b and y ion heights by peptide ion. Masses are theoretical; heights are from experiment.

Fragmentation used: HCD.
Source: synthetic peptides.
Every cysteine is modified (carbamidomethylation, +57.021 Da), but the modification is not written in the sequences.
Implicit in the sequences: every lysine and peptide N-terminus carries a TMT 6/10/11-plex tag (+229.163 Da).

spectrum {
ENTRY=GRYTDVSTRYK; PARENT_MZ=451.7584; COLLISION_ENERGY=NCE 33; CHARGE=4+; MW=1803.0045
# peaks
- 491.798[100] (y6^2)
- 411.719[99] (b5^2)
- 549.311[78] (y7^2)
- 442.264[44] (y5^2)
- 376.276[42] (y1)
- 539.339[40] (y2)
- 422.565[27] (b9^3)
- 504.769[22] (b7^2)
- 599.835[20] (y8^2)
- 222.150[17] (b2^2)
- 461.253[15] (b6^2)
- 555.293[14] (b8^2)
- 681.367[8] (y9^2)
- 398.748[6] (y4^2)
- 270.173[5] (y2^2)
- 476.919[4] (b10^3)
- 287.192[2] (b1)
- 348.224[2] (y3^2)
- 354.206[2] (b4^2)
- 303.682[1] (b3^2)
}

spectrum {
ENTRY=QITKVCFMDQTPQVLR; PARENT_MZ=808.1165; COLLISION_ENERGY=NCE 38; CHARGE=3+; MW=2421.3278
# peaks
- 791.430[100] (b9^2)
- 841.489[95] (y7)
- 175.119[79] (y1)
- 358.229[67] (b1)
- 594.862[42] (b6^2)
- 612.383[37] (y5)
- 855.460[34] (b10^2)
- 465.313[31] (b4^2)
- 668.397[28] (b7^2)
- 905.983[25] (b11^2)
- 471.313[24] (b2)
- 514.847[23] (b5^2)
- 733.917[23] (b8^2)
- 572.361[19] (b3)
- 713.430[19] (y6)
- 1033.060[19] (y15^2)
- 1394.656[16] (y11)
- 976.518[15] (y14^2)
- 120.081[14] (F immonium)
- 956.516[13] (y8)
- 1087.556[13] (y9)
- 288.203[12] (y2)
- 1234.625[11] (y10)
- 387.271[8] (y3)
}

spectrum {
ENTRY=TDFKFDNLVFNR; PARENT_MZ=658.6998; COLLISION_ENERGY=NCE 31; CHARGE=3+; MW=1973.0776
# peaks
- 606.837[100] (b6^2)
- 764.927[69] (y10^2)
- 762.426[56] (y6)
- 769.935[45] (b9^2)
- 446.245[44] (b2)
- 720.400[42] (b8^2)
- 900.490[33] (b11^2)
- 663.858[25] (b7^2)
- 175.119[24] (y1)
- 843.469[16] (b10^2)
- 475.789[11] (b4^2)
- 822.441[11] (y11^2)
- 549.323[7] (b5^2)
- 331.218[5] (b1)
- 436.230[5] (y3)
- 535.299[5] (y4)
- 691.393[5] (y9^2)
- 877.453[5] (y7)
- 1024.521[5] (y8)
- 648.383[4] (y5)
- 289.162[2] (y2)
- 593.313[2] (b3)
}

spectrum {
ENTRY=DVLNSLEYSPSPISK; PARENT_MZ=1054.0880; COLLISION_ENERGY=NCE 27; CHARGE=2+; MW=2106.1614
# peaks
- 857.529[100] (y6)
- 944.561[65] (y7)
- 1000.551[60] (b7)
- 673.445[47] (y4)
- 463.308[46] (y2)
- 557.350[43] (b3)
- 1250.647[40] (b9)
- 1107.625[38] (y8)
- 1163.615[38] (b8)
- 376.276[36] (y1)
- 444.266[36] (b2)
- 671.393[35] (b4)
- 871.509[34] (b6)
- 345.197[29] (b1)
- 758.425[27] (b5)
- 1236.667[21] (y9)
- 1436.783[10] (y11)
- 1349.751[9] (y10)
- 1434.731[8] (b11)
- 1550.826[8] (y12)
- 760.477[7] (y5)
- 1663.910[5] (y13)
- 1644.868[4] (b13)
- 1762.979[3] (y14)
- 576.392[2] (y3)
- 1731.900[2] (b14)
}